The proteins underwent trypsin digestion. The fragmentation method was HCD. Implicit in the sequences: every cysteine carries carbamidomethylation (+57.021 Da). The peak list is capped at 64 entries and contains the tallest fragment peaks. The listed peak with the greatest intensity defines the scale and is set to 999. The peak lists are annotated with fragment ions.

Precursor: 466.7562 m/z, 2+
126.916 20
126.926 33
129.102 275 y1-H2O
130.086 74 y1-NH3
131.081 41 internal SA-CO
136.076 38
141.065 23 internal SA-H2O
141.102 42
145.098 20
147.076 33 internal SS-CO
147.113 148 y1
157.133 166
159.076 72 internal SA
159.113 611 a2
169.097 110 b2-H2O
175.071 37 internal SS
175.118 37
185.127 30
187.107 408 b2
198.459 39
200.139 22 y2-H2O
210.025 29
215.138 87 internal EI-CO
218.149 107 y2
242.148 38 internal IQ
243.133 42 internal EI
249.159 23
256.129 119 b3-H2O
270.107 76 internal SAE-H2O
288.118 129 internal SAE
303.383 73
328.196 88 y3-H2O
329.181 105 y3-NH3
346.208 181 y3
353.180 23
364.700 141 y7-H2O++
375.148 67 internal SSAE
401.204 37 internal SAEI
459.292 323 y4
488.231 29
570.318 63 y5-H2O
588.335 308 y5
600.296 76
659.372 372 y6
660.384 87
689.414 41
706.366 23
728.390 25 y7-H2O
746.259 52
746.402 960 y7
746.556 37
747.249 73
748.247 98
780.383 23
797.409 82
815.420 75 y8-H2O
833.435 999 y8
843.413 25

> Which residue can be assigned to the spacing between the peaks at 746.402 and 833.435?
A gap of 87.033 fits serine (S), residue mass 87.032.

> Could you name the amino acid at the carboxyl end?
K (lysine).

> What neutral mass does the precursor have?
By the relation M = (m/z − 1.00728) × 2, M is 931.498 Da.

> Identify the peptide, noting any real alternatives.
VSSAEIQAK (confidence 0.99)

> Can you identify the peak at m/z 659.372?
m/z 659.372 is due to y6, that is, the last 6 residues (AEIQAK), charge 1+.

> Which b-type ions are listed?
b2.